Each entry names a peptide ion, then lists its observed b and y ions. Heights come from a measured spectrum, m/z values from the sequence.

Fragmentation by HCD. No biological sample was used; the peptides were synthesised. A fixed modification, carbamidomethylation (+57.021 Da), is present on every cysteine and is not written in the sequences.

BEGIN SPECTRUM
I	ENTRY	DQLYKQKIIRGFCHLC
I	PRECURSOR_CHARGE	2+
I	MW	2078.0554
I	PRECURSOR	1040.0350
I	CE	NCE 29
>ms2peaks
244.093 <0.44> b2
357.177 <0.50> b3
429.191 <0.17> y3
520.240 <0.11> b4
589.222 <0.11> y4
776.394 <0.11> b6
780.419 <0.17> y12 2+
793.312 <0.11> y6
861.950 <0.22> y13 2+
894.472 <0.50> b14 2+
918.492 <0.11> y14 2+
949.413 <0.22> y7
951.014 <1.00> b15 2+
982.521 <0.44> y15 2+
1017.573 <0.06> b8
1062.497 <0.17> y8
1130.657 <0.06> b9
1175.581 <0.22> y9
1286.758 <0.11> b10
1303.676 <0.22> y10
1431.735 <0.22> y11
1559.830 <0.22> y12
1722.893 <0.06> y13
END SPECTRUM

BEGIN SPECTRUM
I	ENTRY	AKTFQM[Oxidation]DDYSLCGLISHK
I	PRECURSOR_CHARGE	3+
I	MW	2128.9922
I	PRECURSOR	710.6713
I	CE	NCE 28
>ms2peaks
147.113 <0.11> y1
200.139 <0.21> b2
284.172 <0.10> y2
327.700 <0.03> y6 2+
371.204 <0.34> y3
407.716 <0.30> y7 2+
464.258 <0.17> y8 2+
477.205 <0.09> b8 2+
484.288 <0.30> y4
507.774 <0.11> y9 2+
558.737 <0.06> b9 2+
576.314 <0.02> b5
589.305 <0.08> y10 2+
597.372 <0.11> y5
602.253 <0.15> b10 2+
654.393 <0.64> y6
777.850 <0.02> y13 2+
814.424 <1.00> y7
823.863 <0.02> b14 2+
841.879 <0.06> y14 2+
915.413 <0.10> y15 2+
927.508 <0.29> y8
953.403 <0.34> b8
965.937 <0.24> y16 2+
1014.540 <0.25> y9
1116.467 <0.14> b9
1203.499 <0.22> b10
1316.583 <0.08> b11
END SPECTRUM

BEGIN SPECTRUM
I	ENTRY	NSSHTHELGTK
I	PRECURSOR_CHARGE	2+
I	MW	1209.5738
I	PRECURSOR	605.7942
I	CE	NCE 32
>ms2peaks
147.113 <0.59> y1
202.082 <0.41> b2
248.160 <0.32> y2
289.114 <0.07> b3
305.182 <0.71> y3
393.211 <0.02> y7 2+
397.165 <0.13> b7 2+
418.266 <0.66> y4
426.173 <0.27> b4
453.707 <0.07> b8 2+
461.741 <0.62> y8 2+
482.218 <0.23> b9 2+
505.257 <0.78> y9 2+
527.221 <0.31> b5
532.741 <0.10> b10 2+
547.309 <0.36> y5
548.773 <0.61> y10 2+
664.280 <0.18> b6
684.367 <0.70> y6
785.415 <1.00> y7
793.322 <0.48> b7
906.406 <0.28> b8
922.474 <0.54> y8
963.428 <0.17> b9
1009.506 <0.36> y9
1064.476 <0.12> b10
1096.538 <0.03> y10
END SPECTRUM

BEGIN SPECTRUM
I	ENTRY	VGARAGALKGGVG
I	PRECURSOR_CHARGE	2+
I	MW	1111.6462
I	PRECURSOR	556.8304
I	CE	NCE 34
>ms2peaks
157.097 <0.13> b2
175.108 <0.14> y2
228.134 <0.02> b3
232.129 <0.02> y3
289.151 <0.07> y4
384.235 <0.09> b4
412.759 <0.06> b9 2+
417.246 <0.20> y5
441.269 <0.36> b10 2+
443.267 <0.01> y10 2+
469.780 <0.81> b11 2+
478.785 <0.03> y11 2+
507.296 <0.09> y12 2+
512.294 <0.05> b6
519.314 <0.38> b12 2+
530.330 <0.04> y6
583.331 <0.32> b7
601.367 <0.02> y7
658.388 <0.04> y8
696.415 <1.00> b8
729.425 <0.04> y9
824.510 <0.46> b9
881.532 <0.07> b10
938.553 <0.11> b11
956.564 <0.01> y11
1013.585 <0.03> y12
END SPECTRUM

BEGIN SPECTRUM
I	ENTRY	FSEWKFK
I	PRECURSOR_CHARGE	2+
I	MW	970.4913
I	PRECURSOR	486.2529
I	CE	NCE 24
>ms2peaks
147.113 <0.17> y1
235.108 <0.54> b2
294.181 <0.19> y2
364.150 <0.10> b3
369.203 <0.08> y5 2+
412.719 <0.45> y6 2+
422.276 <0.14> y3
550.230 <0.07> b4
608.355 <0.48> y4
678.325 <0.07> b5
737.398 <0.85> y5
824.430 <1.00> y6
END SPECTRUM

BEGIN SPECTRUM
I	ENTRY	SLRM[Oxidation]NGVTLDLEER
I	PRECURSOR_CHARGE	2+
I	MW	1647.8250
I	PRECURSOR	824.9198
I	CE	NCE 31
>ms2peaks
175.119 <0.41> y1
304.162 <0.59> y2
357.224 <0.12> b3
546.288 <1.00> y4
661.315 <0.12> y5
875.440 <0.18> b8
1031.537 <0.12> y9
1103.551 <0.29> b10
1145.580 <0.12> y10
1345.678 <0.12> b12
END SPECTRUM

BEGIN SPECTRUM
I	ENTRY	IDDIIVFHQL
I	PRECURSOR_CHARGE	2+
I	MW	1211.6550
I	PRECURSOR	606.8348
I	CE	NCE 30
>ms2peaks
132.102 <0.48> y1
229.118 <0.38> b2
260.160 <0.22> y2
344.145 <1.00> b3
397.219 <0.44> y3
457.229 <0.41> b4
541.287 <0.03> b9 2+
544.288 <0.37> y4
570.313 <0.07> b5
643.356 <0.55> y5
669.382 <0.04> b6
756.440 <0.66> y6
816.450 <0.09> b7
869.524 <0.12> y7
984.551 <0.25> y8
1081.568 <0.08> b9
1099.578 <0.30> y9
END SPECTRUM

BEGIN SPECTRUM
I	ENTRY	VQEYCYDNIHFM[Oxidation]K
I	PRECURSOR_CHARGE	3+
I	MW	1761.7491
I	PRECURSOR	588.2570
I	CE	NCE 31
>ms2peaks
147.113 <0.29> y1
228.134 <1.00> b2
289.641 <0.06> y4 2+
294.148 <0.29> y2
357.177 <0.25> b3
403.205 <0.05> y6 2+
441.217 <0.53> y3
460.718 <0.11> y7 2+
520.240 <0.02> b4
542.250 <0.30> y8 2+
578.276 <0.75> y4
622.265 <0.69> y9 2+
691.360 <0.15> y5
703.797 <0.38> y10 2+
768.318 <0.26> y11 2+
805.403 <0.26> y6
832.348 <0.06> y12 2+
920.429 <0.45> y7
958.361 <0.02> b7
1083.493 <0.52> y8
1243.523 <0.24> y9
1406.587 <0.04> y10
END SPECTRUM

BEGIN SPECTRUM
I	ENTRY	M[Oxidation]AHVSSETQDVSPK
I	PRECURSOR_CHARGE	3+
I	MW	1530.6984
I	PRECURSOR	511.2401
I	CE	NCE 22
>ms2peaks
147.113 <0.02> y1
244.166 <0.18> y2
271.623 <0.04> b5 2+
315.139 <0.01> b6 2+
331.198 <0.35> y3
337.179 <0.20> y6 2+
356.139 <0.02> b3
379.661 <0.33> b7 2+
387.703 <0.50> y7 2+
430.184 <0.49> b8 2+
430.266 <0.29> y4
455.207 <0.08> b4
494.214 <0.12> b9 2+
495.741 <0.01> y9 2+
542.239 <0.12> b5
545.293 <1.00> y5
551.727 <0.31> b10 2+
601.261 <0.10> b11 2+
629.271 <0.15> b6
644.777 <0.07> b12 2+
657.320 <0.05> y12 2+
673.352 <0.81> y6
758.314 <0.82> b7
774.399 <0.49> y7
859.361 <0.19> b8
903.442 <0.04> y8
1102.447 <0.05> b10
END SPECTRUM

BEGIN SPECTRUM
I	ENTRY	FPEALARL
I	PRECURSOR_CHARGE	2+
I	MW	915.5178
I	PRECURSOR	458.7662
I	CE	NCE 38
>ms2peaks
132.102 <0.05> y1
245.128 <0.08> b2
288.203 <0.03> y2
359.240 <0.17> y3
374.171 <0.02> b3
385.232 <0.15> y7 2+
472.324 <0.19> y4
543.361 <0.78> y5
672.404 <1.00> y6
769.457 <0.25> y7
END SPECTRUM

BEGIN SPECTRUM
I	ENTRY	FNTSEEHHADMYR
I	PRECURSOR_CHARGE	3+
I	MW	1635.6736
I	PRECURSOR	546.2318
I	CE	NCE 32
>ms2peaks
175.119 <0.19> y1
262.119 <0.35> b2
338.182 <0.04> y2
363.166 <0.04> b3
396.677 <0.29> y6 2+
465.206 <0.33> y7 2+
469.223 <0.34> y3
529.727 <0.17> y8 2+
584.250 <0.24> y4
594.249 <0.23> y9 2+
637.765 <0.64> y10 2+
655.287 <0.53> y5
688.288 <1.00> y11 2+
745.310 <0.56> y12 2+
792.346 <0.59> y6
929.405 <0.19> y7
1058.447 <0.09> y8
1187.490 <0.06> y9
1274.522 <0.05> y10
END SPECTRUM

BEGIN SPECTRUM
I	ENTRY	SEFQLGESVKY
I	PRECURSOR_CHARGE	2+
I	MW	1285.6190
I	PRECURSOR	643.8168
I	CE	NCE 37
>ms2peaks
182.081 <0.21> y1
217.082 <1.00> b2
310.176 <0.78> y2
364.150 <0.15> b3
409.245 <0.08> y3
492.209 <0.05> b4
496.277 <0.14> y4
625.319 <0.05> y5
682.341 <0.31> y6
795.425 <0.34> y7
923.483 <0.07> y8
1070.552 <0.08> y9
END SPECTRUM

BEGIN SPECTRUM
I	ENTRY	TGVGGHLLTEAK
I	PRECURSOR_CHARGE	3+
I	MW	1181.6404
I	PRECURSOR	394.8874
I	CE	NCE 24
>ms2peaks
147.113 <0.09> y1
159.076 <0.28> b2
218.150 <0.30> y2
255.127 <0.03> b6 2+
258.145 <0.03> b3
311.669 <0.01> b7 2+
347.193 <0.02> y3
406.237 <0.14> y7 2+
434.748 <0.09> y8 2+
448.240 <0.11> y4
463.259 <1.00> y9 2+
509.247 <0.03> b6
512.793 <0.64> y10 2+
541.304 <0.91> y11 2+
561.324 <0.16> y5
674.408 <0.12> y6
735.415 <0.01> b8
811.467 <0.02> y7
925.510 <0.06> y9
END SPECTRUM